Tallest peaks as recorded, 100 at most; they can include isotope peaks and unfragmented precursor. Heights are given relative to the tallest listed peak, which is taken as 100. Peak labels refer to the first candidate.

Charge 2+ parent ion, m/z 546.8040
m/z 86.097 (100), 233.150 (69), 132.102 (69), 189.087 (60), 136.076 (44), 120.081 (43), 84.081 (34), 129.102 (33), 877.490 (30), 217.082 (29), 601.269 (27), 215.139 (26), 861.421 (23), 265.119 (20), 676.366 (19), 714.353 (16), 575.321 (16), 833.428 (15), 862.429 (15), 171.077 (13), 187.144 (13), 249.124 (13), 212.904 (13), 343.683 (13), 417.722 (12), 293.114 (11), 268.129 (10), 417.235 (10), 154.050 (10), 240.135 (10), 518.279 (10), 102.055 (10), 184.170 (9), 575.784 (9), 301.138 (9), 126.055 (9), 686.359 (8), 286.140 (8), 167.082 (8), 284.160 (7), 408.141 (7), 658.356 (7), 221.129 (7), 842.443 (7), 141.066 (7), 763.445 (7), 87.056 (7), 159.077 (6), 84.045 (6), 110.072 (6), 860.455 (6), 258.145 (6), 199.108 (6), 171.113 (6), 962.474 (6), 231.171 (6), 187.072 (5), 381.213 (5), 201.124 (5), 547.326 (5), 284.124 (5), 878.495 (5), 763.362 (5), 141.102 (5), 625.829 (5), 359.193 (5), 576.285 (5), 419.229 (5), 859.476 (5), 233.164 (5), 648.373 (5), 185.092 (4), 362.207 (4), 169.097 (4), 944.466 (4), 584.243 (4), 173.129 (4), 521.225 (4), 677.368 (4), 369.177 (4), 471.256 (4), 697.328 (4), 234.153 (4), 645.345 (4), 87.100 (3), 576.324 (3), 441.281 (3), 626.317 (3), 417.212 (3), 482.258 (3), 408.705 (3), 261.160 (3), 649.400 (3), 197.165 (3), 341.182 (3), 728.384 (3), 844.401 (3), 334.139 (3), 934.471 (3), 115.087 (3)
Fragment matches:
132.102	y1
233.150	y2
417.235	y4
518.279	y5
258.145	b2
575.321	b5
676.366	b6
860.455	b8
215.139	y2-H2O
240.135	b2-H2O
658.356	b6-H2O
842.443	b8-H2O
944.466	b9-NH3
547.326	a5
648.373	a6
268.129	int. TPS-H2O
286.140	int. TPS
334.139	int. EFG
419.229	int. FGIT
84.045	imm E-H2O
84.081	imm K-NH3
86.097	imm L/I
102.055	imm E
120.081	imm F
87.100	imm L/I M+1
234.153	y2 M+1
576.324	b5 M+1
677.368	b6 M+1
Best hit: KEFGITPSTL, probability 99%
Modified residues: none; Error: +6.6 ppm; Backbone bonds with an ion: 5 of 9; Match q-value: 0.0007; From protein: Tigger transposable element-derived protein 6 (TIGD6, Q17RP2); Protein positions: 35-44; Measured neutral mass: 1091.593 Da
Another precursor seems to contribute: SENNRIFTL/2 at m/z 547.29, with b2 217.082, b5 601.269, y5 649.400, b6 714.353, y6 763.445, b7 861.421, y7 877.490, b8 962.474

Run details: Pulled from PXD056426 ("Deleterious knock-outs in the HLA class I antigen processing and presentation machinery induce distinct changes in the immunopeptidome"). Organism: Homo sapiens. Recorded for this sample: strain: HAP1; material: cultured cells; extract: HLA class I immunopeptides (W6/32 immunoprecipitation). Digestion: none; peptides measured without protease treatment. Spectra were recorded on Q Exactive HF using HCD fragmentation.